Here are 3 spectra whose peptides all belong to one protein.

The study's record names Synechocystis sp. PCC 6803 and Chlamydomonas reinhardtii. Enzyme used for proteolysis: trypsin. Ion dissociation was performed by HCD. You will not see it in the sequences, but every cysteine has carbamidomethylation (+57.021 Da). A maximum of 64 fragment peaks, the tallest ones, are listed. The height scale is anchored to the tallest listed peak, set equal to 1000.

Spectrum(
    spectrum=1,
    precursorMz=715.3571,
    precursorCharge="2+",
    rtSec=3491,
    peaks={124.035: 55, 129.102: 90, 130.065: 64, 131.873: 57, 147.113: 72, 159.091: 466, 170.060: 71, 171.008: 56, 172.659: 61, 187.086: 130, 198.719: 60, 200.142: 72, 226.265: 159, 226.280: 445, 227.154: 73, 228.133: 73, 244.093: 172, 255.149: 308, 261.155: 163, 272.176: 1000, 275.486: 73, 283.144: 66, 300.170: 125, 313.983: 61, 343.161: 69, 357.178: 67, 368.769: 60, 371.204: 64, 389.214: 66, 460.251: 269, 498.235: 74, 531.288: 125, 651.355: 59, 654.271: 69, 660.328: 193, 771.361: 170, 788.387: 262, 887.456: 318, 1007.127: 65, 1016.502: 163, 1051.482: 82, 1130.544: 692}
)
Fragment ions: [(147.113, "y1 +K"), (261.155, "y2 +N"), (389.214, "y3 +Q"), (460.251, "y4 +A"), (531.288, "y5 +A"), (660.328, "y6 +E"), (788.387, "y7 +Q"), (887.456, "y8 +V"), (1016.502, "y9 +E"), (1130.544, "y10 +N"), (300.170, "b2 +WI"), (129.102, "y1-H2O"), (371.204, "y3-H2O"), (771.361, "y7-NH3"), (272.176, "a2"), (228.133, "int IN"), (244.093, "int NE"), (343.161, "int NEV"), (357.178, "int INE"), (159.091, "immonium W")]
First choice: WINEVQEAAQNK
Confidence in the match: 0.99

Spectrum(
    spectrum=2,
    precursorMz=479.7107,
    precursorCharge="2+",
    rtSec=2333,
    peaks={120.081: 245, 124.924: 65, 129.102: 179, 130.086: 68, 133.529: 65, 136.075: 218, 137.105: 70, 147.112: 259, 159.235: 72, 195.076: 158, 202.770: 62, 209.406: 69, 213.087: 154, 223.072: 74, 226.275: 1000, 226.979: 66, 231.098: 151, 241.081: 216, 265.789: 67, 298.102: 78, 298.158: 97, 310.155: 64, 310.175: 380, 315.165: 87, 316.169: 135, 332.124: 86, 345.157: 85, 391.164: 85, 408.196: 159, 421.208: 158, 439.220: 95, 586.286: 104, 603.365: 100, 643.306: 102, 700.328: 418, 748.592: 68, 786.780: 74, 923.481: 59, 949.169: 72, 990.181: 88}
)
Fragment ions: [(147.112, "y1 +K"), (310.175, "y2 +Y"), (439.220, "y3 +E"), (586.286, "y4 +F"), (643.306, "y5 +G"), (700.328, "y6 +G"), (129.102, "y1-H2O"), (130.086, "y1-NH3"), (421.208, "y3-H2O"), (241.081, "b2-H2O"), (298.102, "b3-H2O"), (231.098, "a2"), (120.081, "immonium F"), (136.075, "immonium Y")]
First choice: EEGGFEYK
Confidence in the match: 0.99

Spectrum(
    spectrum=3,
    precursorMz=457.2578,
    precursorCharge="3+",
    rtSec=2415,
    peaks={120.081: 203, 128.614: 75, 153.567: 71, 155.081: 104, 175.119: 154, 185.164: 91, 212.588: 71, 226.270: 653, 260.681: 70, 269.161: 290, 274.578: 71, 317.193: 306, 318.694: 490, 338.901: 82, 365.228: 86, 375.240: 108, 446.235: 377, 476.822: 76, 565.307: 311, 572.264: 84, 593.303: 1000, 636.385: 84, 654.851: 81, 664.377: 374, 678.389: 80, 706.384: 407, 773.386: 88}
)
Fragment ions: [(175.119, "y1 +R"), (317.193, "y3 +AA"), (446.235, "y4 +E"), (593.303, "y5 +F"), (706.384, "y6 +I"), (565.307, "b5"), (664.377, "b6 +V"), (636.385, "a6"), (120.081, "immonium F")]
First choice: HKAEVVIFEAAR
Confidence in the match: 0.99

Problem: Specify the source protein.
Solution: Coatomer subunit gamma (CHLRE_06g310750v5, A0A2K3DRN1, Chlamydomonas reinhardtii).

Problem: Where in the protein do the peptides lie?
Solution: WINEVQEAAQNK (189-200), HKAEVVIFEAAR (276-287), EEGGFEYK (422-429).

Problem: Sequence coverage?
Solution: Together they cover 32 out of 899 residues (4%).